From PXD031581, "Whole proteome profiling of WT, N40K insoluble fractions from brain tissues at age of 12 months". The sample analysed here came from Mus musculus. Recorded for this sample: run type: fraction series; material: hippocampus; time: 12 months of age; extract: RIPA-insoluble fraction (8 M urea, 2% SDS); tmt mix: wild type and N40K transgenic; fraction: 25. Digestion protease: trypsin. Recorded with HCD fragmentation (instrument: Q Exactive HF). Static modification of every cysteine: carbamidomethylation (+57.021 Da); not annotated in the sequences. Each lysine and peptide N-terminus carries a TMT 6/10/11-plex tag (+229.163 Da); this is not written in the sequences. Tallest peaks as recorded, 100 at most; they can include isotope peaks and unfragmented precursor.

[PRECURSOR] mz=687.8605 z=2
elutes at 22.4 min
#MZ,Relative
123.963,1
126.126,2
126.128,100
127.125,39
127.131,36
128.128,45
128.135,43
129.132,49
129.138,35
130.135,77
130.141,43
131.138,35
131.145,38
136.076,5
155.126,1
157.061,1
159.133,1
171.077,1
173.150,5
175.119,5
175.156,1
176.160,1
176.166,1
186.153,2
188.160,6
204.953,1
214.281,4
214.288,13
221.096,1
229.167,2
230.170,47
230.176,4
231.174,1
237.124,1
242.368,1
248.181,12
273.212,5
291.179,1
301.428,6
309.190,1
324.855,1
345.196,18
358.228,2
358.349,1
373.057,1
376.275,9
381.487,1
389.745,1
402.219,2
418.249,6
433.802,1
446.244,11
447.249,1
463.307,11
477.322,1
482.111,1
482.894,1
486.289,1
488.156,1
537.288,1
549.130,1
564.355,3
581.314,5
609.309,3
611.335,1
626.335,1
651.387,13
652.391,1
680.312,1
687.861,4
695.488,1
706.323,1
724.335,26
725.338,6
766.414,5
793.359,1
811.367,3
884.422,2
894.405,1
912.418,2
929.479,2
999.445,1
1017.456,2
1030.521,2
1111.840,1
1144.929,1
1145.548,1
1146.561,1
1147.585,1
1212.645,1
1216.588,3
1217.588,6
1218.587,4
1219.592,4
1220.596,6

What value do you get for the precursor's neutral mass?
From (m/z − 1.00728) × 2 we get 1373.706 Da.

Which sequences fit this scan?
#1 DTYDSTSK, probability 0.99

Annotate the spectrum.
126.128 reporter ion
130.135 reporter ion
129.132 reporter ion
230.170 whole tag
128.128 reporter ion
128.135 reporter ion
130.141 reporter ion
127.125 reporter ion
131.145 reporter ion
127.131 reporter ion
129.138 reporter ion
131.138 reporter ion
724.335 b4
345.196 b1
651.387 y4
463.307 y2
446.244 b2
376.275 y1
418.249 a2
725.338 b4+i
581.314 a3
766.414 y5
136.076 immonium Y
687.861 prec^2
811.367 b5
564.355 y3
609.309 b3
1030.521 y7
929.479 y6
884.422 a6
912.418 b6
126.126 reporter ion
894.405 b6-18
652.391 y4+i
706.323 b4-18
447.249 b2+i
999.445 b7
793.359 b5-18
231.174 whole tag+i